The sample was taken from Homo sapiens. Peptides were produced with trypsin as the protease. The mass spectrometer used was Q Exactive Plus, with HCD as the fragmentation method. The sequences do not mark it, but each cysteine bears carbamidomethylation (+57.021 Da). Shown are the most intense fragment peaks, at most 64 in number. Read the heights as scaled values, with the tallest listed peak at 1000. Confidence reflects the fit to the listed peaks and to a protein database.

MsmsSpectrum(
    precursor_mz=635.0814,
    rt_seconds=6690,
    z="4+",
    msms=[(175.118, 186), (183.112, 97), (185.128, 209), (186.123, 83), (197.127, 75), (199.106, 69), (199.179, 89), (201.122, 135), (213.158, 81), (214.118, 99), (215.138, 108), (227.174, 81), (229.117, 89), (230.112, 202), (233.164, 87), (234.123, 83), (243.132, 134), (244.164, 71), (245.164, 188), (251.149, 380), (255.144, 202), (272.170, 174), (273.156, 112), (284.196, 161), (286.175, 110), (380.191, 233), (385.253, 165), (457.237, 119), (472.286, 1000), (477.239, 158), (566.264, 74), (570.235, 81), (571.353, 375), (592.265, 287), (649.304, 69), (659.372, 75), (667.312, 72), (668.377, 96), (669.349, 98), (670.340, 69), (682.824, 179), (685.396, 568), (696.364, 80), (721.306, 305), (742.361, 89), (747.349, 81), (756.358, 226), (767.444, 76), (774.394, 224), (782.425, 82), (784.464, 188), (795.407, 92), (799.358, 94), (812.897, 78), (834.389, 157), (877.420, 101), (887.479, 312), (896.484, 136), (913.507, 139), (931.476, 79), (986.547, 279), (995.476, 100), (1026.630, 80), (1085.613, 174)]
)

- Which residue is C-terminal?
  Arginine (R).

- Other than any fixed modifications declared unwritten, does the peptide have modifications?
  Yes. What should be reported: deamidation on N9.

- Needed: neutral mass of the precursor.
  It comes to 2536.296 Da, via (m/z − 1.00728) × 4.

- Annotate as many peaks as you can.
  {"472.29": "y4", "685.40": "y6", "251.15": "b2", "571.35": "y5", "380.19": "b3", "756.36": "b12^2", "255.14": "y2-NH3", "784.46": "y7", "175.12": "y1", "682.82": "b11^2", "272.17": "y2", "385.25": "y3", "913.51": "y8", "896.48": "y8-NH3", "201.12": "internal-SL", "243.13": "internal-IE", "215.14": "internal-IE-CO", "877.42": "b14^2", "214.12": "internal-VN", "183.11": "internal-SL-H2O", "795.41": "b6", "229.12": "internal-N[+0.9840]L", "186.12": "internal-VN-CO", "570.24": "internal-PEN[+0.9840]LD", "747.35": "b12-H2O^2", "812.90": "b13^2", "767.44": "y7-NH3", "566.26": "b4", "667.31": "b5", "649.30": "b5-H2O"}

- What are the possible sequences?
  LHEWTKPEN[+0.9840]LDFIEVNVSLPR - 0.90

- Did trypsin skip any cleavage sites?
  Zero missed sites.

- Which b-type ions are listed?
  b2, b3, b4, b5, b6, b11, b12, b13 and b14.

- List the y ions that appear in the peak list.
  y1, y2, y3, y4, y5, y6, y7 and y8.

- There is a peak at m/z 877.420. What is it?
  That peak, m/z 877.420, is b14^2: the first 14 residues (LHEWTKPENLDFIE), charge 2+.